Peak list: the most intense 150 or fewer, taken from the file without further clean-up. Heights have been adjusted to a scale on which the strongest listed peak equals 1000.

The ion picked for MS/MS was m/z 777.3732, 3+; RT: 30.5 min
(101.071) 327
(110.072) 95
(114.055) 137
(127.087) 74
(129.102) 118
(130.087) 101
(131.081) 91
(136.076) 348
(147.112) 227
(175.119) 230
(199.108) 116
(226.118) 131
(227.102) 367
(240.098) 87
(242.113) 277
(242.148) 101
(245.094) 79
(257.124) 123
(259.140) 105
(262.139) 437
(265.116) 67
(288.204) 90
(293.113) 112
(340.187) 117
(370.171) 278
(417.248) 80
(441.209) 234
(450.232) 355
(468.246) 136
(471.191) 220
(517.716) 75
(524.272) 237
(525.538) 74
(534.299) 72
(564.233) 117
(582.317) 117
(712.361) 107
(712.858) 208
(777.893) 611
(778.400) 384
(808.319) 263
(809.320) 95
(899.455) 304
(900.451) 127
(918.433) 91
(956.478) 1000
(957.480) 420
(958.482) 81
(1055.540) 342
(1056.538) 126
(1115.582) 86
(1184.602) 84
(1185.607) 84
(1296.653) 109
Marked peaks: y1 (175.119), y2 (288.204), y3 (417.248), y7 (899.455), y7²⁺ (450.232), y8 (956.478), y9 (1055.540), b5 (564.233), b7 (808.319), PEL internal (340.187), PELQ internal (468.246), PM(+15.99)PE internal (471.191), immonium Q (101.071), b7 13C (809.320), y7 13C (900.451), y8 13C (957.480), y8 13C2 (958.482), y9 13C (1056.538)
Assignment: LSM(+15.99)DTPM(+15.99)PELQVGPQEQELR
Confidence: very likely, 90%
PTMs: oxidation on M3 and oxidation on M7
Calculated monoisotopic mass: 2329.0930 Da
Bond coverage: 8 of 19
From protein: Histone deacetylase 7 (HDAC7, Q8WUI4)
Organism: Homo sapiens
Neutral mass: 2329.098 Da

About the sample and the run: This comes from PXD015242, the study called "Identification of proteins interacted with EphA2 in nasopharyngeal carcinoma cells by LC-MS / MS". The sample analysed here came from Homo sapiens. The study sought proteins that interact with the receptor tyrosine kinase EphA2 in nasopharyngeal carcinoma cells. EphA2 complexes were co-immunoprecipitated from 5-8F cell lysates, resolved by SDS-PAGE, and the whole lane was cut into bands of different molecular weight; each band was analysed by LC-MS/MS in three replicates. The proteins underwent trypsin digestion. Tandem mass spectra were obtained on Q Exactive by means of HCD fragmentation.